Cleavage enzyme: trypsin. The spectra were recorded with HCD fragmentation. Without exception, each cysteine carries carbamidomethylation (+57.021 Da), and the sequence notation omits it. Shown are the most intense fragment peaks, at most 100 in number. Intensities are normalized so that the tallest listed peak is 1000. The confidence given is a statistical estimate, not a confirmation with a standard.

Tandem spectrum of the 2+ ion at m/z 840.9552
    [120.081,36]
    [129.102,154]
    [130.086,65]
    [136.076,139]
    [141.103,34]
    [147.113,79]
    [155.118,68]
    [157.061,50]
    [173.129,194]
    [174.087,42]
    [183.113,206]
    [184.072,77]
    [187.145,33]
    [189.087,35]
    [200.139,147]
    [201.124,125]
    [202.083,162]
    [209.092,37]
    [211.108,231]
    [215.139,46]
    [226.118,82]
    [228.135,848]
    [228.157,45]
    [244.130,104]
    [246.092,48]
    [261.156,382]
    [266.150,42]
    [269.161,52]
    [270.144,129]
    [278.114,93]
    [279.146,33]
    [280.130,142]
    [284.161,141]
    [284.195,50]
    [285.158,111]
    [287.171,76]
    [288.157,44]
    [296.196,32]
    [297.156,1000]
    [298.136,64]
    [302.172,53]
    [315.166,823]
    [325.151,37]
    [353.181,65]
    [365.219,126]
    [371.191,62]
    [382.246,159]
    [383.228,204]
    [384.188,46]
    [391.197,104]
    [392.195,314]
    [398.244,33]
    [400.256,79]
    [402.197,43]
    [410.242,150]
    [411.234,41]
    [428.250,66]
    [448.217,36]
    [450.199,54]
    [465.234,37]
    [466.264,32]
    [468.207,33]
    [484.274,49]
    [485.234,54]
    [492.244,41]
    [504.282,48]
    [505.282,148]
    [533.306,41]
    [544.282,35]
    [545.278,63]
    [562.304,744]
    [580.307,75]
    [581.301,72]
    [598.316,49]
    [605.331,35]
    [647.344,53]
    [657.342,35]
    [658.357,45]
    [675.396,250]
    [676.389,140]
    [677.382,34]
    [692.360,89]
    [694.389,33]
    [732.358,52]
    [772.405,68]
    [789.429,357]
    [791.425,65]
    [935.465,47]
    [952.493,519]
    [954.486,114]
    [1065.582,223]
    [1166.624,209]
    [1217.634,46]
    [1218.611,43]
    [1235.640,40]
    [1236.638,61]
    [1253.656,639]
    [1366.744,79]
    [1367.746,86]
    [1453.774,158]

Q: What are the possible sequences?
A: LNSISTLYNIGLMNK
Match confidence: secure
Runners-up: none in contention

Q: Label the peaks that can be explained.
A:
129.102,y1-H2O
130.086,y1-NH3
136.076,imm Y
147.113,y1
173.129,internal SI-CO
174.087,internal NS-CO
183.113,internal SI-H2O
184.072,internal NS-H2O
187.145,internal TL-CO
189.087,internal ST
200.139,a2
201.124,internal SI
202.083,internal NS
211.108,b2-NH3
215.139,internal TL
228.135,b2
244.130,y2-NH3
246.092,internal MN
261.156,y2
270.144,internal SIS-H2O
278.114,internal YN
284.161,internal IST-H2O
284.195,internal IGL
285.158,internal NIG
287.171,a3
288.157,internal SIS
297.156,b3-H2O
302.172,internal IST
315.166,b3
391.197,internal LYN
392.195,y3
400.256,a4
402.197,internal NSIS
410.242,b4-H2O
428.250,b4
448.217,internal YNIG
465.234,internal STLY
492.244,internal TLYN
504.282,internal LYNI
505.282,y4
545.278,y5-NH3
562.304,y5
598.316,b6-H2O
658.357,y6-NH3
772.405,y7-NH3
789.429,y7
935.465,y8-NH3
952.493,y8
1065.582,y9
1166.624,y10
1235.640,y11-H2O
1236.638,y11-NH3
1253.656,y11
1366.744,y12
1367.746,y12 isotope
1453.774,y13